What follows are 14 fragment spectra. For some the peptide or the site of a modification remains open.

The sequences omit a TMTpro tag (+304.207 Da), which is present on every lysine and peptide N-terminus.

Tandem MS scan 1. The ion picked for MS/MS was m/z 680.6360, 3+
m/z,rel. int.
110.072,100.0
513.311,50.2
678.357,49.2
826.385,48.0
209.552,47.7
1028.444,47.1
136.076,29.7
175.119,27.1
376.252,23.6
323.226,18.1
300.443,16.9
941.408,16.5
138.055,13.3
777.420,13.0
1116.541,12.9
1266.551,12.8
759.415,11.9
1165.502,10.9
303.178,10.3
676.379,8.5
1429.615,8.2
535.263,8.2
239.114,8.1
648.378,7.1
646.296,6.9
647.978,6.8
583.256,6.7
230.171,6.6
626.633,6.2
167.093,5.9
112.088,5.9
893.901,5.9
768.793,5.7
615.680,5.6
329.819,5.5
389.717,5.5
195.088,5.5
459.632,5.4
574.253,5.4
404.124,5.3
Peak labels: 175.119 = y1 +R; 303.178 = y2 +Q; 376.252 = b1 +A; 513.311 = b2 +H; 676.379 = b3 +Y; 777.420 = b4 +T; 1116.541 = b7 +HSD; 535.263 = y4-H3PO4; 826.385 = y6-H3PO4; 941.408 = y7-H3PO4; 1028.444 = y8-H3PO4; 1165.502 = y9-H3PO4; 583.256 = y9-H3PO4++; 1266.551 = y10-H3PO4; 1429.615 = y11-H3PO4; 759.415 = b4-H2O; 648.378 = a3; 647.978 = p-H3PO4+++; 239.114 = internal TH; 110.072 = imm(H); 112.088 = imm(R-NH3); 136.076 = imm(Y)
Proposed peptides:
1. AHYTHSDYQYS(+79.97)QR: very strong, 99%
Calculated mass: 2038.8859 Da
Neutral mass: 2038.886 Da

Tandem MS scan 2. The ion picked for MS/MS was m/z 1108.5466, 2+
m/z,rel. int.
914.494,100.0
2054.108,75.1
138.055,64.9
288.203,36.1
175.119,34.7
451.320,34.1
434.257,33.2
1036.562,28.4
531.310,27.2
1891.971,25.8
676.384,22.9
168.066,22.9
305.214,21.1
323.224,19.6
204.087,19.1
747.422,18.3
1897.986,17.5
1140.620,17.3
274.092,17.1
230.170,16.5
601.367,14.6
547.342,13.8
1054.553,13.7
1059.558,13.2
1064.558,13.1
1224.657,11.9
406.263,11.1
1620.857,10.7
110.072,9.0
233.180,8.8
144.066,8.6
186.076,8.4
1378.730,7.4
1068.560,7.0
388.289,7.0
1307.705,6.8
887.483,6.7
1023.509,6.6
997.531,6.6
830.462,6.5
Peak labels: 175.119 = y1 +R; 288.203 = y2 +I; 601.367 = y5 +AIE; 914.494 = y8 +PSE; 434.257 = b1 +E; 547.342 = b2 +L; 676.384 = b3 +E; 747.422 = b4 +A; 1064.558 = b7 +M(+15.99)GL; 997.531 = y9-H3PO4; 1054.553 = y10-H3PO4; 1224.657 = y12-H3PO4; 830.462 = b5-CH4SO; 887.483 = b6-CH4SO; 406.263 = a1; 1036.562 = a7; 1059.558 = p-H3PO4++; 305.214 = cleaved tag
Proposed peptides:
1. ELEAM(+15.99)GLGT(+79.97)PSEAIEIR: very strong, 99%
Calculated mass: 2215.0768 Da
Neutral mass: 2215.079 Da

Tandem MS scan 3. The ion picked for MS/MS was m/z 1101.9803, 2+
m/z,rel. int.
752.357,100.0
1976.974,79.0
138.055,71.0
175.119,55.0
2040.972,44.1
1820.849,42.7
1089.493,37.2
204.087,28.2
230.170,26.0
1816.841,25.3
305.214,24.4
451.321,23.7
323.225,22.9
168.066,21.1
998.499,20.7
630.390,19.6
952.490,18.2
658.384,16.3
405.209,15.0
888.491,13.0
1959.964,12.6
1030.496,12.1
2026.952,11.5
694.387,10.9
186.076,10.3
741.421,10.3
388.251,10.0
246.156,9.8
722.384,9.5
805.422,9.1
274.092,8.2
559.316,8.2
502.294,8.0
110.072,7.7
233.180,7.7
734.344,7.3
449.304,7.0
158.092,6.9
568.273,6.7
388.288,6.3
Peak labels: 175.119 = y1 +R; 405.209 = y3 +TE; 568.273 = y4 +Y; 752.357 = y6 +PS; 722.384 = b4; 158.092 = y1-NH3; 734.344 = y6-H2O; 1089.493 = y10-H3PO4; 502.294 = b2-CH4SO; 559.316 = b3-CH4SO; 658.384 = b4-CH4SO; 805.422 = b5-CH4SO; 952.490 = b6-CH4SO; 694.387 = a4; 305.214 = cleaved tag
Proposed peptides:
1. M(+15.99)NGVM(+15.99)FPGNS(+79.97)PSYTER: strong, 90%
Calculated mass: 2201.9447 Da
Neutral mass: 2201.946 Da

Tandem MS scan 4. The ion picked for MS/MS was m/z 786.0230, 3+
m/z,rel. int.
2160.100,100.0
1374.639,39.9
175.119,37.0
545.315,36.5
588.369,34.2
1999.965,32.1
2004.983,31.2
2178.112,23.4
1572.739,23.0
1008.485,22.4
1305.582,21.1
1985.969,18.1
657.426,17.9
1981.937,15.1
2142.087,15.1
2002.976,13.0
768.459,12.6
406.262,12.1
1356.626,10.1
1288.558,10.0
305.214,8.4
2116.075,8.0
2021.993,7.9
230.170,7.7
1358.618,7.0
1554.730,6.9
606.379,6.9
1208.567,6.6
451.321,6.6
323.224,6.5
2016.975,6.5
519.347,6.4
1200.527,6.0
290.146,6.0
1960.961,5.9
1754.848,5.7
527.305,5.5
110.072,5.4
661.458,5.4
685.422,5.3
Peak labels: 175.119 = y1 +R; 290.146 = y2 +D; 545.315 = y4 +VR; 1008.485 = y8; 1208.567 = y10 +AE; 406.262 = b1 +T; 519.347 = b2 +L; 606.379 = b3 +S; 527.305 = y4-H2O; 1374.639 = y12-H3PO4; 588.369 = b3-H2O; 685.422 = b4-H2O; 305.214 = cleaved tag
Proposed peptides:
1. TLSPT(+79.97)PS(+79.97)AEGYQDVRDR: moderate, 65%
2. TLS(+79.97)PTPS(+79.97)AEGYQDVRDR: very weak, 25%
Neutral mass: 2355.047 Da

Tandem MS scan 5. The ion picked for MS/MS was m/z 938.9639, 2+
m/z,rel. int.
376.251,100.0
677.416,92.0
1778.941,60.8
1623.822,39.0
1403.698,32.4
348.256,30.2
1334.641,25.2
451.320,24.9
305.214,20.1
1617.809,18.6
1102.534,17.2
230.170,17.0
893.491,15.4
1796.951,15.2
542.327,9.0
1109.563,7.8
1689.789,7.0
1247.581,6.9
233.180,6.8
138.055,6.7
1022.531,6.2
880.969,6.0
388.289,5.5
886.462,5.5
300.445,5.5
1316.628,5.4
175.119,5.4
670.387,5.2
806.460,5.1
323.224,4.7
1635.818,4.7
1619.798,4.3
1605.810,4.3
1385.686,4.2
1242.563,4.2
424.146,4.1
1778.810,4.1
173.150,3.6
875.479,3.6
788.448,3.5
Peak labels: 451.320 = y1 +K; 677.416 = y3 +PE; 806.460 = y4 +E; 893.491 = y5 +S; 1022.531 = y6 +E; 1109.563 = y7 +S; 376.251 = b1 +A; 788.448 = y4-H2O; 875.479 = y5-H2O; 1403.698 = y10-H3PO4; 542.327 = b3-H3PO4; 670.387 = b4-H3PO4; 886.462 = b6-H3PO4; 1102.534 = b8-H3PO4; 348.256 = a1; 305.214 = cleaved tag
Proposed peptides:
1. APS(+79.97)QSESEPEK: very strong, 98%
Calculated mass: 1875.9112 Da
Neutral mass: 1875.913 Da

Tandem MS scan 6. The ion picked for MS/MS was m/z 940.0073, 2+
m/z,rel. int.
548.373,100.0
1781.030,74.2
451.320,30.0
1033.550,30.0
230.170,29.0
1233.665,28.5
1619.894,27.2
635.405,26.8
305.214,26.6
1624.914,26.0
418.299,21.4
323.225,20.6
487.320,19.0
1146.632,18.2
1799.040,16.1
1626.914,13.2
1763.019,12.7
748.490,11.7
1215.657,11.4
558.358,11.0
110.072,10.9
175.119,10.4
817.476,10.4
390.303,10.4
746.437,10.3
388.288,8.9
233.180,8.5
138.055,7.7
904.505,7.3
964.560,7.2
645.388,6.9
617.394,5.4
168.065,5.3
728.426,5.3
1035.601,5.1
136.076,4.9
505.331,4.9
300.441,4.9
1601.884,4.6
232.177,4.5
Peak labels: 451.320 = y1 +K; 548.373 = y2 +P; 635.405 = y3 +S; 748.490 = y4 +L; 964.560 = y6 +SE; 1035.601 = y7 +A; 418.299 = b1 +L; 505.331 = b2 +S; 617.394 = y3-H2O; 487.320 = b2-H2O; 558.358 = b3-H2O; 645.388 = b4-H3PO4; 746.437 = b5-H3PO4; 817.476 = b6-H3PO4; 904.505 = b7-H3PO4; 1033.550 = b8-H3PO4; 1146.632 = b9-H3PO4; 1233.665 = b10-H3PO4; 390.303 = a1; 305.214 = cleaved tag
Proposed peptides:
1. LSAS(+79.97)TASELSPK: weak, 55%
2. LS(+79.97)ASTASELSPK: very weak, 30%
3. LSAST(+79.97)ASELSPK: very weak, 15%
Neutral mass: 1878.000 Da

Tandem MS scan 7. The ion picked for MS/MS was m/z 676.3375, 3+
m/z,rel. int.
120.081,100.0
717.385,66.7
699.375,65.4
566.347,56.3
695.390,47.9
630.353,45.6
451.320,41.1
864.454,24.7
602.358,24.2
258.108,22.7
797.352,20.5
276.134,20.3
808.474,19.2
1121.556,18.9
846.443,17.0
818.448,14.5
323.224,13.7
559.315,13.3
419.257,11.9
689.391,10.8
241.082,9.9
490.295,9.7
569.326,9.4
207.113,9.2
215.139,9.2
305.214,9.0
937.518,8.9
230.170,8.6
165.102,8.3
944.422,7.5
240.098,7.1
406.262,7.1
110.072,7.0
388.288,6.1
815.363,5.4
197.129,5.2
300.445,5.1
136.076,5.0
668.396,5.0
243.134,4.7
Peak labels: 451.320 = y1 +K; 566.347 = y2 +D; 695.390 = y3 +E; 808.474 = y4 +L; 937.518 = y5 +E; 419.257 = b1 +N; 490.295 = b2 +A; 815.363 = b5 +S(+79.97)AS; 559.315 = b3-H3PO4; 630.353 = b4-H3PO4; 717.385 = b5-H3PO4; 797.352 = b5-H2O; 864.454 = b6-H3PO4; 944.422 = b6-H2O; 1121.556 = b8-H3PO4; 215.139 = internal EL-CO; 240.098 = internal QE-H2O; 243.134 = internal EL; 258.108 = internal QE; 276.134 = internal FQ; 120.081 = imm(F); 305.214 = cleaved tag
Proposed peptides:
1. NAS(+79.97)ASFQELEDK: very strong, 99%
Calculated mass: 2025.9905 Da
Neutral mass: 2025.991 Da

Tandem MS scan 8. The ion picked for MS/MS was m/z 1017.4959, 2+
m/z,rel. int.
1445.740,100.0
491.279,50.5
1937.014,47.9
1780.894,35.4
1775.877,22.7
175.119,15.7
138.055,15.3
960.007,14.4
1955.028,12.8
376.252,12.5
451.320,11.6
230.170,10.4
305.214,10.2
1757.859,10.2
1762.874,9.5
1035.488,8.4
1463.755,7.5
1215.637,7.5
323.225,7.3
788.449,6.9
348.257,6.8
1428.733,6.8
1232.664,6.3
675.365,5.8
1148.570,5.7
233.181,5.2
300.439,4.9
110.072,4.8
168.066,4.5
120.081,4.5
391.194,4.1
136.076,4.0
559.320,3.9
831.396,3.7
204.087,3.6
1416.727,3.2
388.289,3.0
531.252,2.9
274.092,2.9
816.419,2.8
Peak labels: 175.119 = y1 +R; 391.194 = y3 +SE; 376.252 = b1 +A; 491.279 = b2 +D; 675.365 = b4 +PS; 788.449 = b5 +L; 531.252 = y5-H3PO4; 831.396 = y8-H3PO4; 1035.488 = y10-H3PO4; 1148.570 = y11-H3PO4; 1445.740 = y14-H3PO4; 348.257 = a1; 120.081 = imm(F); 305.214 = cleaved tag
Proposed peptides:
1. ADPSLLGFSVNAS(+79.97)SER: moderate, 75%
2. ADPSLLGFS(+79.97)VNASSER: very weak, 20%
Neutral mass: 2032.977 Da

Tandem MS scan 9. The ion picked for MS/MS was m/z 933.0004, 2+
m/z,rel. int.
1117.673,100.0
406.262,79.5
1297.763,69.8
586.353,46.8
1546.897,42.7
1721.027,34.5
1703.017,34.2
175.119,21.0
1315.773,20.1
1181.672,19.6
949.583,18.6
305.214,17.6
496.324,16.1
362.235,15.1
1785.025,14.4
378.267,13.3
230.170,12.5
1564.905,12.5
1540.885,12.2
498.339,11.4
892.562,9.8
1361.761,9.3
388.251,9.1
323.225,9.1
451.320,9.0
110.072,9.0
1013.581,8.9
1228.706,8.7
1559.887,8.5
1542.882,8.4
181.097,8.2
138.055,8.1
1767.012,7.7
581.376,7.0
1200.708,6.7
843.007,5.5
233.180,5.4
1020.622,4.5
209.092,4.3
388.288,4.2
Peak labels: 175.119 = y1 +R; 498.339 = y4 +PLI; 1013.581 = y9; 1181.672 = y11 +PA; 406.262 = b1 +T; 581.376 = y5-CH4SO; 892.562 = y8-CH4SO; 949.583 = y9-CH4SO; 1020.622 = y10-CH4SO; 1117.673 = y11-CH4SO; 1361.761 = y13-H3PO4; 586.353 = b3-H3PO4; 378.267 = a1; 305.214 = cleaved tag
Proposed peptides:
1. TPT(+79.97)PAGPTIM(+15.99)PLIR: strong, 90%
Calculated mass: 1863.9854 Da
Neutral mass: 1863.986 Da

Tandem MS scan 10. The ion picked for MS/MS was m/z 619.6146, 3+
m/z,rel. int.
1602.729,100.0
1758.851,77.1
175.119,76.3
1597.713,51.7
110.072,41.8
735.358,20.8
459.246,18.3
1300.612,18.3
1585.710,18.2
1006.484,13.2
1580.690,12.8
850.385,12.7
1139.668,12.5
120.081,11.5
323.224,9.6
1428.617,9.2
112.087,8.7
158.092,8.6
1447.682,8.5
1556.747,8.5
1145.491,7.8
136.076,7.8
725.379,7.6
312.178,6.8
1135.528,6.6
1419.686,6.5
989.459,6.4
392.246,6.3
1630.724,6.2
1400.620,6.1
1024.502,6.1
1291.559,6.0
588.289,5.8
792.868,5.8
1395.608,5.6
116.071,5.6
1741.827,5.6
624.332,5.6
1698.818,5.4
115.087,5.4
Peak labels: 175.119 = y1 +R; 312.178 = y2 +H; 459.246 = y3 +F; 588.289 = y4 +E; 735.358 = y5 +F; 850.385 = y6 +D; 1006.484 = y7 +R; 1135.528 = y8 +E; 392.246 = b1 +S; 158.092 = y1-NH3; 624.332 = b3-H3PO4; 1024.502 = b6-H3PO4; 1300.612 = b8-H3PO4; 1447.682 = b9-H3PO4; 792.868 = b10-H3PO4++; 110.072 = imm(H); 112.087 = imm(R-NH3); 120.081 = imm(F); 136.076 = imm(Y)
Proposed peptides:
1. SYS(+79.97)ERDFEFHR: strong, 95%
2. S(+79.97)YSERDFEFHR: very weak, 5%
Calculated mass: 1855.8215 Da
Neutral mass: 1855.822 Da

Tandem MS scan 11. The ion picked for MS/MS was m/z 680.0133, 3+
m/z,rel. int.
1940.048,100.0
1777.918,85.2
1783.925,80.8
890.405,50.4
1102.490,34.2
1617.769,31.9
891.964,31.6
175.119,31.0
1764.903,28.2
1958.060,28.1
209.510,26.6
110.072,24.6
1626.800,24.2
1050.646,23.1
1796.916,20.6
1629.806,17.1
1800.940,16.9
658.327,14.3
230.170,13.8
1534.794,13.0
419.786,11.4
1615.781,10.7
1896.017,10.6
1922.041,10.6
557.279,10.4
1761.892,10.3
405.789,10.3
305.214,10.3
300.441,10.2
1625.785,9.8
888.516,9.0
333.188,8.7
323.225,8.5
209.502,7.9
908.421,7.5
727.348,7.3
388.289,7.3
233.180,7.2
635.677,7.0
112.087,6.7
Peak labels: 175.119 = y1 +R; 333.188 = y3 +SA; 557.279 = y5 +SH; 658.327 = y6 +T; 419.786 = b2++ +TK; 1050.646 = b4 +PD; 727.348 = y7-H3PO4; 890.405 = y8-H3PO4; 1102.490 = y10-H3PO4; 1534.794 = y11-H3PO4; 110.072 = imm(H); 112.087 = imm(R-NH3); 305.214 = cleaved tag
Proposed peptides:
1. TKPDYS(+79.97)TSHSAR: very strong, 98%
Calculated mass: 2037.0178 Da
Neutral mass: 2037.018 Da

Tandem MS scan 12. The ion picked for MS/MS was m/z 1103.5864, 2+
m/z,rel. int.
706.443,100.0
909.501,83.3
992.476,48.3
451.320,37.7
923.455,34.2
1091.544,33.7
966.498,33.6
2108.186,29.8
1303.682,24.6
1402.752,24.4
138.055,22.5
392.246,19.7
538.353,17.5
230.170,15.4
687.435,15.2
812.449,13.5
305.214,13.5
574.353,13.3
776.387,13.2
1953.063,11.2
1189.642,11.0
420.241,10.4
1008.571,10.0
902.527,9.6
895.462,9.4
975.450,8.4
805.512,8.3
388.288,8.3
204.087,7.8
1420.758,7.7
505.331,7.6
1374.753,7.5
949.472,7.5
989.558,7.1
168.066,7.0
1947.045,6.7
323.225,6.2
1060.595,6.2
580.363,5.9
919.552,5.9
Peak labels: 451.320 = y1 +K; 538.353 = y2 +S; 706.443 = y4 +PA; 805.512 = y5 +V; 919.552 = y6 +N; 392.246 = b1 +S; 505.331 = b2 +I; 574.353 = b3-H3PO4; 687.435 = b4-H3PO4; 902.527 = b6-H3PO4; 989.558 = b7-H3PO4; 1060.595 = b8-H3PO4; 1189.642 = b9-H3PO4; 1303.682 = b10-H3PO4; 1402.752 = b11-H3PO4; 305.214 = cleaved tag
Proposed peptides:
1. SIS(+79.97)LSQSAENVPASK: strong, 90%
2. SISLS(+79.97)QSAENVPASK: very weak, 5%
Calculated mass: 2205.1539 Da
Neutral mass: 2205.158 Da

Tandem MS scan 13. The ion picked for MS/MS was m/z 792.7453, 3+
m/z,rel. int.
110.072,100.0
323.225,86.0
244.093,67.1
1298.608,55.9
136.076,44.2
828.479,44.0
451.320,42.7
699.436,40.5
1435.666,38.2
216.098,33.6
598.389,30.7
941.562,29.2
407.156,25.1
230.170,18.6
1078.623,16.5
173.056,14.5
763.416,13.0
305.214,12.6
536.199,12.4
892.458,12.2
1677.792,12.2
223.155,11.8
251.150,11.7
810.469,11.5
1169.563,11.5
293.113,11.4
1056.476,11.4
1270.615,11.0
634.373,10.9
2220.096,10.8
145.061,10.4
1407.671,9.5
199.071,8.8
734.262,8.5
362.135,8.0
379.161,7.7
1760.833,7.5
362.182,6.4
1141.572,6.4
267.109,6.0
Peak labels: 451.320 = y1 +K; 828.479 = y4 +FET; 941.562 = y5 +L; 1078.623 = y6 +H; 1298.608 = b8; 1435.666 = b9 +H; 810.469 = y4-H2O; 1270.615 = a8; 1407.671 = a9; 223.155 = internal HL-CO; 251.150 = internal HL; 110.072 = imm(H); 136.076 = imm(Y); 305.214 = cleaved tag
Proposed peptides:
1. DHLVTAY(+79.97)NHLFETK: weak, 60%
2. DHLVTAY(+79.97)NHLEFTK: very weak, 20%
3. DHLVT(+79.97)AYNHLFETK: very weak, 10%
Neutral mass: 2375.214 Da

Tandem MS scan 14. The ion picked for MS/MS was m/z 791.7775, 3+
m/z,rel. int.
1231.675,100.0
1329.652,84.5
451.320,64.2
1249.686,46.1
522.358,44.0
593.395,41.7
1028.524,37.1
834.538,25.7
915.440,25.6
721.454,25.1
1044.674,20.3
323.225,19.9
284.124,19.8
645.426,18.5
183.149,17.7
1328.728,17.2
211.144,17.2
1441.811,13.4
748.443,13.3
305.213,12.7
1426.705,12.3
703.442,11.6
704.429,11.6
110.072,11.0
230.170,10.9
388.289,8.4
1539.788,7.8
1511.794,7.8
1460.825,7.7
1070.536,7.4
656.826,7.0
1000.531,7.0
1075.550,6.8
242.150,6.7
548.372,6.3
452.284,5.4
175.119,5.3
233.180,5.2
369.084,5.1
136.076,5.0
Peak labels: 451.320 = y1 +K; 522.358 = y2 +A; 593.395 = y3 +A; 721.454 = y4 +Q; 834.538 = y5 +L; 1044.674 = y7 +PI; 1329.652 = b9; 1426.705 = b10 +P; 1539.788 = b11 +I; 703.442 = y4-H2O; 704.429 = y4-NH3; 748.443 = b4-H3PO4; 915.440 = b5-H2O; 1028.524 = b6-H2O; 1231.675 = b9-H3PO4; 1328.728 = b10-H3PO4; 1441.811 = b11-H3PO4; 1511.794 = a11; 183.149 = internal LP-CO; 211.144 = internal LP; 242.150 = internal LQ; 284.124 = internal PAD; 452.284 = internal PILQ; 305.213 = cleaved tag
Proposed peptides:
1. ARS(+79.97)FSLPADPILQAAK: strong, 95%
Calculated mass: 2372.3114 Da
Neutral mass: 2372.311 Da

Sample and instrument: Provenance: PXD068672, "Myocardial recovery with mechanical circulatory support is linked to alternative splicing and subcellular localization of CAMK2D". The sample derives from Homo sapiens. Enzymatic digestion was performed using trypsin. Instrument = Q Exactive HF-X. Fragments with a clear isotope pattern were recalculated as singly charged ions.